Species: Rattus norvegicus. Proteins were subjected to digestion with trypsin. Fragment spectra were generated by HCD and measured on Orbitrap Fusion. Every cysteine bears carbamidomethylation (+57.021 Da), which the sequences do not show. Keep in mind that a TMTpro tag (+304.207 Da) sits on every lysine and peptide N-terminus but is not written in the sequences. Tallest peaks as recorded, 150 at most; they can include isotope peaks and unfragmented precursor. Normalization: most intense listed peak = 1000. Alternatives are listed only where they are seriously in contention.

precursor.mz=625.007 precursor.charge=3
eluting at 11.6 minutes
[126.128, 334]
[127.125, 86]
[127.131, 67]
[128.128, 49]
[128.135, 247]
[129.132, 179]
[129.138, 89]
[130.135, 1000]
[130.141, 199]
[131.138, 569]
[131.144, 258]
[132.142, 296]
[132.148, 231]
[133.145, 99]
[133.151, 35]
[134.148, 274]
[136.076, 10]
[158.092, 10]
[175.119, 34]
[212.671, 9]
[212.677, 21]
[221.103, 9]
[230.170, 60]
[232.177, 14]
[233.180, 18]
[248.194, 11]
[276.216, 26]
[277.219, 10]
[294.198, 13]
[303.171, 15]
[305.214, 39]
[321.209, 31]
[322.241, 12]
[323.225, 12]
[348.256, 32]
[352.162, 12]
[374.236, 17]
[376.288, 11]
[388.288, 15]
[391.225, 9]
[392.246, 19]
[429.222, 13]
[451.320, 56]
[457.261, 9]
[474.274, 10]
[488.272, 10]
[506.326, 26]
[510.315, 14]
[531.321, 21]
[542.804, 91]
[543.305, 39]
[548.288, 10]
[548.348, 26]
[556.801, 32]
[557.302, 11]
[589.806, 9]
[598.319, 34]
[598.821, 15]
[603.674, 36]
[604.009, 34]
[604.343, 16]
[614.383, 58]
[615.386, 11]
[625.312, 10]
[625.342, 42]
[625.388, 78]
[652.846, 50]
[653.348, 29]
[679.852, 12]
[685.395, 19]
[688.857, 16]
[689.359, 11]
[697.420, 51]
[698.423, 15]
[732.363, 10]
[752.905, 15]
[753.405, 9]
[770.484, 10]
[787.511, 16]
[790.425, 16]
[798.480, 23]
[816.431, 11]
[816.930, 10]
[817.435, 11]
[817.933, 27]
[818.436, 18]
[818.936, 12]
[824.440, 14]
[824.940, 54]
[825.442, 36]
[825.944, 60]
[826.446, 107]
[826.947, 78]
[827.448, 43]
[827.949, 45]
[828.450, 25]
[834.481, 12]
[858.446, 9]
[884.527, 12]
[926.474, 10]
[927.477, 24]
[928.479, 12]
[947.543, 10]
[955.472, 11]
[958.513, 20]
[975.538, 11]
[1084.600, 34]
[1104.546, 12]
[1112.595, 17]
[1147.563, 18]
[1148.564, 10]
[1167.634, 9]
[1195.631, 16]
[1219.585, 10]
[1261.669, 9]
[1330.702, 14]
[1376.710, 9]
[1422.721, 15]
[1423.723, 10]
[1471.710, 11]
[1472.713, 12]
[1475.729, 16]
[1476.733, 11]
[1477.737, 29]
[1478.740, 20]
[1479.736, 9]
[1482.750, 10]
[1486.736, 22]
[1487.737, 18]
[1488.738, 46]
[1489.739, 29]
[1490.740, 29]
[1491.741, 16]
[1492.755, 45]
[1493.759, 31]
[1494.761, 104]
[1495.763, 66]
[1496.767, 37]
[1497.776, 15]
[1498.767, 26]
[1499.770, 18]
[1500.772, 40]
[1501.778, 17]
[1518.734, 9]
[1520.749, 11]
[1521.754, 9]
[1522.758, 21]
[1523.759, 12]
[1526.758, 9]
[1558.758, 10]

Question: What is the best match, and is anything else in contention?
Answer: SRPGLCHM[+15.9949]YK
How sure: confident, 99%

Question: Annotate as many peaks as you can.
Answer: 126.128 (tag reporter) | 127.125 (tag reporter) | 127.131 (tag reporter) | 128.128 (tag reporter) | 128.135 (tag reporter) | 129.132 (tag reporter) | 129.138 (tag reporter) | 130.135 (tag reporter) | 130.141 (tag reporter) | 131.138 (tag reporter) | 131.144 (tag reporter) | 132.142 (tag reporter) | 132.148 (tag reporter) | 133.145 (tag reporter) | 133.151 (tag reporter) | 134.148 (tag reporter) | 136.076 (imm(Y)) | 305.214 (tag ion) | 392.246 (b1) | 451.320 (y1) | 488.272 (b6 2+) | 531.321 (b2-NH3) | 548.288 (b7-NH3 2+) | 548.348 (b2) | 556.801 (b7 2+) | 557.302 (b7 2+ isotope) | 603.674 (precursor-CH4SO 3+) | 604.009 (precursor-CH4SO 3+ isotope) | 604.343 (precursor-CH4SO 3+ 2nd isotope) | 614.383 (y2) | 615.386 (y2 isotope) | 685.395 (b4-NH3) | 697.420 (y3-CH4SO) | 698.423 (y3-CH4SO isotope) | 798.480 (b5-NH3) | 834.481 (y4-CH4SO) | 947.543 (a6) | 958.513 (b6-NH3) | 975.538 (b6) | 1084.600 (a7) | 1112.595 (b7) | 1195.631 (b8-CH4SO) | 1261.669 (y8-CH4SO)

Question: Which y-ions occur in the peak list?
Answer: y1 and y2.

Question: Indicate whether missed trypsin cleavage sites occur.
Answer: Missed sites: 0.

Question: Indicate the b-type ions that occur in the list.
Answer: b1, b2, b6 and b7.

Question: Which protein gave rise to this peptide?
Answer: Myelin basic protein (Mbp, P02688), residues 76 to 85.